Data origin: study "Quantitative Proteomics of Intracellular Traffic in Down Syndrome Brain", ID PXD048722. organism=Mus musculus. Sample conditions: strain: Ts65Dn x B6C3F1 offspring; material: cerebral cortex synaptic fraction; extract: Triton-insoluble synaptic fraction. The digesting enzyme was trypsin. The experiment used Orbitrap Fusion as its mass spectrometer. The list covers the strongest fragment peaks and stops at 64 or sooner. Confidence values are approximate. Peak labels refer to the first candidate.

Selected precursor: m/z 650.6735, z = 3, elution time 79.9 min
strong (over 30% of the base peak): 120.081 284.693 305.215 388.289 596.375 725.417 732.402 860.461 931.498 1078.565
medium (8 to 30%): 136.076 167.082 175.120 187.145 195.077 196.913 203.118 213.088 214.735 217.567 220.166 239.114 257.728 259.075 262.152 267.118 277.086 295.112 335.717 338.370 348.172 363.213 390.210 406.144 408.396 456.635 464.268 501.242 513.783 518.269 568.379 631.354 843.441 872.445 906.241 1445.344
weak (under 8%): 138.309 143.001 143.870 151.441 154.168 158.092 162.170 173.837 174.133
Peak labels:
120.081: immonium F
136.076: immonium Y
158.092: y1-17
175.120: y1
259.075: int EM(ox)-18
262.152: y2
267.118: int M(ox)F-28
277.086: int EM(ox)
295.112: int M(ox)F
305.215: tag ion
363.213: b3^2
390.210: y3
501.242: y4-17
518.269: y4
568.379: a2
596.375: b2
631.354: y5
725.417: b3
732.402: y6
843.441: y7-17
860.461: y7
872.445: b4
931.498: y8
1078.565: y9
Candidates, best first:
* K(tmtpro)YEM(ox)FAQTLQQSR [75%]
* (tmtpro)-KYEM(ox)FAQTLQQSR [20%]
The fragments leave the site open.
From protein: Transitional endoplasmic reticulum ATPase (Vcp, Q01853) | Protein positions: 754-766 | Measured neutral mass: 1948.999 Da